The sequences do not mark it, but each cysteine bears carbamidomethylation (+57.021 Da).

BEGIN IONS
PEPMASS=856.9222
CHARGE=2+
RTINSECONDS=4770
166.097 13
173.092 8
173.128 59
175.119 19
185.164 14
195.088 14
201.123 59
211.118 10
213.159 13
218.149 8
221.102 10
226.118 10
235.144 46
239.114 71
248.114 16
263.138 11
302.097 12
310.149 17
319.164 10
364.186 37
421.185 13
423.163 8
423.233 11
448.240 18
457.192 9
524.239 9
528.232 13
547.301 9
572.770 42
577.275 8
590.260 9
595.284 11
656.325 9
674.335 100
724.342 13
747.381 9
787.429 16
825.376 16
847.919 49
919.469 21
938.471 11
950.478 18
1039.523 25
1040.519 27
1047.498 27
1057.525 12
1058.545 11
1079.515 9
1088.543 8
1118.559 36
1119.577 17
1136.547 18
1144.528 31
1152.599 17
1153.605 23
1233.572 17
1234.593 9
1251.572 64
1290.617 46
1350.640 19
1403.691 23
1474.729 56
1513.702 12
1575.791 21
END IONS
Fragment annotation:
m/z 175.119: y1 +R
m/z 448.240: y3 +LC
m/z 547.301: y4 +V
m/z 747.381: y6 +AE
m/z 919.469: y8 +AT
m/z 1118.559: y10 +AQ
m/z 1233.572: y11 +D
m/z 1290.617: y12 +G
m/z 1403.691: y13 +L
m/z 1474.729: y14 +A
m/z 1575.791: y15 +T
m/z 239.114: b2 +HT
m/z 310.149: b3 +A
m/z 423.233: b4 +L
m/z 595.284: b6 +GD
m/z 221.102: b2-H2O
m/z 577.275: b6-H2O
m/z 211.118: a2
m/z 847.919: precursor-H2O++
Match: HTALGDAQATAEVLCR
Estimated probability: 0.99
Mods: only the fixed ones
Precursor mass error: -0.8 ppm
Explained intensity: 33%
Bond coverage: 11 of 15
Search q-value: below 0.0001
Source protein: DNA-directed DNA polymerase (SPO1807, Q5LSG1)
Precursor neutral mass: 1711.830 Da
Residues whose order the peaks leave open: A7-Q8, A9-T10, A11-E12, L14-C15

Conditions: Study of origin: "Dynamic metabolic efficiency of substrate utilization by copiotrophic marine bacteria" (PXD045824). Species listed for the study: Alteromonas macleodii and Ruegeria pomeroyi DSS-3. Sample details: strain: DSS-3; material: cells; medium: acetate. Cleaved with trypsin. The mass spectrometer was Orbitrap Fusion.